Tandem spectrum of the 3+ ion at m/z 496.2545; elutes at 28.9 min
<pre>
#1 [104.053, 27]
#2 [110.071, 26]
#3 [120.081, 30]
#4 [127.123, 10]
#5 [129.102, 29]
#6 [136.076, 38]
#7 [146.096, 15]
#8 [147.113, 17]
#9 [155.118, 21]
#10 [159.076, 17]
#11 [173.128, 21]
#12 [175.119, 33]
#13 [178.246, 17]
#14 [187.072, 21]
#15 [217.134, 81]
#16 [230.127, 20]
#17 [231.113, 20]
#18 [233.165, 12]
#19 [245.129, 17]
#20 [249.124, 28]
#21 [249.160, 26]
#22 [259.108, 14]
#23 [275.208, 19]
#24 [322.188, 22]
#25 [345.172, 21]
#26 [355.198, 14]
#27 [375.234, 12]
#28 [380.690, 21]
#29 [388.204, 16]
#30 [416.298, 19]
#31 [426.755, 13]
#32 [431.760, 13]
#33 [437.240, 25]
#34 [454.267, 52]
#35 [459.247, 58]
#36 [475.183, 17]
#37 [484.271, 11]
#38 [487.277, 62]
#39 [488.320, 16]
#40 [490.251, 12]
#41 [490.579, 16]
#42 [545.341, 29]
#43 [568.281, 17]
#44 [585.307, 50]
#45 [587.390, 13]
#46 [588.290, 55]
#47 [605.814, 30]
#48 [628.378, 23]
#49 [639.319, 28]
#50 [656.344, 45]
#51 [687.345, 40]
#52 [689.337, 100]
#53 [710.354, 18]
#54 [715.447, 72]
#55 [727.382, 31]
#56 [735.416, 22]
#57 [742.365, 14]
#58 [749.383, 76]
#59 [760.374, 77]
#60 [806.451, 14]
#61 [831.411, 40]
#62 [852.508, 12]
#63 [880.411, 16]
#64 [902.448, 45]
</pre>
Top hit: [Delta:H(2)C(2)]-KAEVMAAATEHFR (85%)
Mods: an acetaldehyde adduct on the N-terminus
Error: +1.2 ppm
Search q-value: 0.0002
Residues whose order the peaks leave open: A2-E3
Ion assignments: {"immonium M": 104.053, "immonium H": 110.071, "immonium F": 120.081, "a1": 127.123, "b1": 155.118, "y1": 175.119, "y3²⁺": 230.127, "y2": 322.188, "y5²⁺": 345.172, "b3": 355.198, "y6²⁺": 380.690, "b4-NH3": 437.240, "b4": 454.267, "y3": 459.247, "precursor-H2O³⁺": 490.251, "precursor-NH3³⁺": 490.579, "b5-NH3": 568.281, "b5": 585.307, "y4": 588.290, "b6-NH3": 639.319, "b6": 656.344, "y5": 689.337, "b7-NH3": 710.354, "b7": 727.382, "y6-H2O": 742.365, "y6": 760.374, "y7": 831.411, "y8": 902.448}

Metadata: Taxon: Prevotella intermedia ATCC 25611 = DSM 20706. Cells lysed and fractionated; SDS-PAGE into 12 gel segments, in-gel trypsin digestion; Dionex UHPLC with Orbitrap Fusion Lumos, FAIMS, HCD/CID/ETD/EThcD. Conditions of this sample: strain: ATCC 25611. The protease here was trypsin. The experiment used Orbitrap Fusion Lumos as its mass spectrometer.